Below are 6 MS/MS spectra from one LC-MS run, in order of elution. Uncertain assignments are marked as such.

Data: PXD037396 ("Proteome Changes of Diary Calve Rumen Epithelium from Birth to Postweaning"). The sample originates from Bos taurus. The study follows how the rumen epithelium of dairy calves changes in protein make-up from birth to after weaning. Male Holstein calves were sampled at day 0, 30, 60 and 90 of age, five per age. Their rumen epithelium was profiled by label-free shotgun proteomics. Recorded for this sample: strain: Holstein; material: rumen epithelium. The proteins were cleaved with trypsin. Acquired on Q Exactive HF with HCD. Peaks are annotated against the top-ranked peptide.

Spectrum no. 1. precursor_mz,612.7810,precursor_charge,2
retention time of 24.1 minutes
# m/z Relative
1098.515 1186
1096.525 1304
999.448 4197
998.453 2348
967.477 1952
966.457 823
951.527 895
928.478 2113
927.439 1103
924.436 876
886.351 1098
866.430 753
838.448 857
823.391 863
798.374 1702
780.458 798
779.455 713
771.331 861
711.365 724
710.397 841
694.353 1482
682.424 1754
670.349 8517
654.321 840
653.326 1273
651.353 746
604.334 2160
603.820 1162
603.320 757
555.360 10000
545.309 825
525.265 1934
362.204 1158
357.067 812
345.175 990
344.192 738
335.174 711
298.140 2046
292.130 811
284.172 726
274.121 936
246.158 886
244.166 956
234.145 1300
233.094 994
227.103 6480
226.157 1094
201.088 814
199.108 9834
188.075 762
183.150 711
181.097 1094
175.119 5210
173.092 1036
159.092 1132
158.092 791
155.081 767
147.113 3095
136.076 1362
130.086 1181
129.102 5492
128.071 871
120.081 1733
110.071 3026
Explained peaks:
y1 +K	147.113
y2 +S	234.145
y3 +Q	362.204
y4 +Y	525.265
y6 +SW	798.374
y8 +AE	998.453
b2 +(+26.02)-AE	227.103
b3 +A	298.140
y1-H2O	129.102
y1-NH3	130.086
y3-H2O	344.192
y3-NH3	345.175
a2	199.108
immonium Y	136.076
immonium W	159.092
Candidate sequences: {"(+26.02)-AEAESWYQSK": "leaning, 80%", "other": "doubtful, 20%"}

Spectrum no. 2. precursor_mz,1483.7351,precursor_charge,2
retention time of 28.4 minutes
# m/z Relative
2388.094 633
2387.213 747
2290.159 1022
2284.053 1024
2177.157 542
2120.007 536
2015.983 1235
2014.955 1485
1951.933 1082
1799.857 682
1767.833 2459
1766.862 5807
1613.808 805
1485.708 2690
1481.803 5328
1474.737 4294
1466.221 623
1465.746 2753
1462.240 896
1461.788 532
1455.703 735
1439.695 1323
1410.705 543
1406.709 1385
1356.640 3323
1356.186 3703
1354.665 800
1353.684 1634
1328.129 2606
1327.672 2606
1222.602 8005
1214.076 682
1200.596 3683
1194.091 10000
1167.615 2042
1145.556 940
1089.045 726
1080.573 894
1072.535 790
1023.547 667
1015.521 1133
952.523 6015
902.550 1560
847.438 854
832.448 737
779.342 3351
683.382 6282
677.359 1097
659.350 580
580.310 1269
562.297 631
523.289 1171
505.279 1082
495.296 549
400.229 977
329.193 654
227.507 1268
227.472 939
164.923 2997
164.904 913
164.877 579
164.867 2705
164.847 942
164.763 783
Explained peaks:
y3 +GPR	329.193
y4 +A	400.229
y7 +P(+15.99)GI	683.382
y10 +P(+15.99)GV	952.523
y11 +A	1023.547
y12 +G	1080.573
y13 +S	1167.615
y15 +GE	1353.684
y19	1766.862
y21 +GQ	1951.933
y23 +PA	2120.007
y24++ +G	1089.045
y25++ +P(+15.99)	1145.556
y26++ +P	1194.091
y27++ +G	1222.602
y29++ +PI	1327.672
y30++ +G	1356.186
y31++ +T	1406.709
b6	523.289
b7 +G	580.310
b8 +P	677.359
b10 +P(+15.99)G	847.438
b12 +PA	1015.521
b13 +G	1072.535
b14 +Q	1200.596
b17 +P(+15.99)GD	1485.708
b18 +K	1613.808
b20 +GE	1799.857
b23 +SGA	2014.955
b26 +P(+15.99)GV	2284.053
y27-NH3++	1214.076
b6-H2O	505.279
b7-H2O	562.297
b8-H2O	659.350
a6	495.296
prec-H2O++	1474.737
Candidate sequences: {"GPTGPIGPP(+15.99)GPAGQP(+15.99)GDKGESGAP(+15.99)GVP(+15.99)GIAGPR": "leaning, 75%", "other": "doubtful, 25%"}

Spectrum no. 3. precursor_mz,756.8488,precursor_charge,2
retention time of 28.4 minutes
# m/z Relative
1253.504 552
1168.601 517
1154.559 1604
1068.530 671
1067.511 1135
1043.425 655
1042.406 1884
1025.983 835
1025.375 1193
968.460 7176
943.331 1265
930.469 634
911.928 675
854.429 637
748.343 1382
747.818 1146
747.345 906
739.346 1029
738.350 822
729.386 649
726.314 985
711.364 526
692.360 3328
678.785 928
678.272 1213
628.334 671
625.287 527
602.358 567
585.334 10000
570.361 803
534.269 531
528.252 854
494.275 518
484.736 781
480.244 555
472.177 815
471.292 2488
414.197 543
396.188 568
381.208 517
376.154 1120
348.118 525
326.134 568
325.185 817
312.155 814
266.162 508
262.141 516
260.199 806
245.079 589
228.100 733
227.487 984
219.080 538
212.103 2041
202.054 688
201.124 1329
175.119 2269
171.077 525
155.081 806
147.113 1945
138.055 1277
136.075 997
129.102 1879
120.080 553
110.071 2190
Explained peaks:
y1 +K	147.113
y2 +I	260.199
y4 +PN	471.292
y5 +V	570.361
y8 +NMD	930.469
y9++ +H	534.269
b8	943.331
b8++	472.177
b9 +V	1042.406
b11 +PN	1253.504
y1-H2O	129.102
b9-NH3	1025.375
prec-NH3++	748.343
int DVP	312.155
int PNI	325.185
immonium H	110.071
Candidate sequences: {"C(+57.02)PSTHNMDVPNIK": "confident, 99%"}
Backbone bonds with an ion: 6 of 12
Specificity: one end was not made by the enzyme

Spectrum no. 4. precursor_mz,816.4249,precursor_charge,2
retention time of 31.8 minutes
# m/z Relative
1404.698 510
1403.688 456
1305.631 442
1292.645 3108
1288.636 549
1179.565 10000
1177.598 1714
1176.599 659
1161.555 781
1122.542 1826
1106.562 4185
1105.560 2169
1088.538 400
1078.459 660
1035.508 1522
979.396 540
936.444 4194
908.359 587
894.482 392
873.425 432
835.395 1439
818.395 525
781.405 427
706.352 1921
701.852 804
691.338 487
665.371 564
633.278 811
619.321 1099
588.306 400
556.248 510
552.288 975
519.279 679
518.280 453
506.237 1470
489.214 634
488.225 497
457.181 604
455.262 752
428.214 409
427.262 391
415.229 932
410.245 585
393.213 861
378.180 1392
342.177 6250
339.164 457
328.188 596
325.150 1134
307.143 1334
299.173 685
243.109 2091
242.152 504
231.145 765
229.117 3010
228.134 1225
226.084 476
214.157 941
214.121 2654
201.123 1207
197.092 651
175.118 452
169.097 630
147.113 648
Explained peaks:
y1 +K	147.113
y5	415.229
y6 +H	552.288
y7 +I	665.371
y11	1105.560
y12 +A	1176.599
b2 +VE	229.117
b3 +V	328.188
y11-NH3	1088.538
a2	201.123
Candidate sequences: {"VEVQAPDLDIHGPGGK": "leaning, 75%", "other": "doubtful, 25%"}

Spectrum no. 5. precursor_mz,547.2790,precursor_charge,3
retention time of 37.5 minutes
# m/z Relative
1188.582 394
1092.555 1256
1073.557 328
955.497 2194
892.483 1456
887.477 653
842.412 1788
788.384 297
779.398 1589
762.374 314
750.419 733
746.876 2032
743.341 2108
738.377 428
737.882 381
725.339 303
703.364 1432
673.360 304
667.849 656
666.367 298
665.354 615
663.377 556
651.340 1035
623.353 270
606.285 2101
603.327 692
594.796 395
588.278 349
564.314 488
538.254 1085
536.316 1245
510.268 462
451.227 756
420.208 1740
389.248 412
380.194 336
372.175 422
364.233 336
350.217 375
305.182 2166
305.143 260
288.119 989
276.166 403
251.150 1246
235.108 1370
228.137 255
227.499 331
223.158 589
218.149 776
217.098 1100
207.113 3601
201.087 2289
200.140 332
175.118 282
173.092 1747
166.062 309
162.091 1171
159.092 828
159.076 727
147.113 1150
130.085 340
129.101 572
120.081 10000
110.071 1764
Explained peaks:
y1 +K	147.113
y2 +A	218.149
y3 +S	305.182
y4 +N(+0.98)	420.208
y5 +W	606.285
y6 +H	743.341
y6++	372.175
y7 +V	842.412
y8 +L	955.497
y9 +H	1092.555
y10++ +L	603.327
y11++ +E	667.849
y12++ +A	703.364
y13++ +S	746.876
b2 +FS	235.108
y1-H2O	129.101
y1-NH3	130.085
y2-H2O	200.140
y5-H2O	588.278
y6-H2O	725.339
y13-H2O++	737.882
y13-NH3++	738.377
b2-H2O	217.098
a2	207.113
int SA	159.076
int AE-CO	173.092
int AE	201.087
int LH	251.150
int SAE	288.119
int HLV	350.217
int LHL	364.233
int ELH	380.194
int AELH	451.227
immonium H	110.071
immonium F	120.081
immonium W	159.092
Candidate sequences: {"FSAELHLVHWN(+0.98)SAK": "confident, 99%"}
Backbone bonds with an ion: 13 of 13

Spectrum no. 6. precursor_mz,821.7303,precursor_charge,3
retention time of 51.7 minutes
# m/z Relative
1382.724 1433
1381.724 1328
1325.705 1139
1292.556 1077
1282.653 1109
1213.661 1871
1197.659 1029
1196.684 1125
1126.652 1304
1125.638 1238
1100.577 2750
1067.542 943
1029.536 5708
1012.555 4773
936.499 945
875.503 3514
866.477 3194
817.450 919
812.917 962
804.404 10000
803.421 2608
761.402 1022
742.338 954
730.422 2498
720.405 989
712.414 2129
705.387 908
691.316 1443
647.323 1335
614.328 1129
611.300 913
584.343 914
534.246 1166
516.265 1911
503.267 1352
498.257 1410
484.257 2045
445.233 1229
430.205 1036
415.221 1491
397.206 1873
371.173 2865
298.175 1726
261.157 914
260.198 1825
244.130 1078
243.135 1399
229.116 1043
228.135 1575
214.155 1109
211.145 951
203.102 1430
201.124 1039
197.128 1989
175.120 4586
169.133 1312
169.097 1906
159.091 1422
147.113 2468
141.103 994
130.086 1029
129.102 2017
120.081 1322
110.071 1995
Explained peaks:
y1 +K	147.113
y2 +N	261.157
y10	1292.556
b2 +AP	169.097
b4 +VE	397.206
y1-H2O	129.102
y1-NH3	130.086
y2-NH3	244.130
y4-H2O++	243.135
a2	141.103
immonium F	120.081
immonium W	159.091
Candidate sequences: {"APVEVAAQFEKWEDEETELNK picked at isotope +1": "leaning, 80%", "other": "doubtful, 20%"}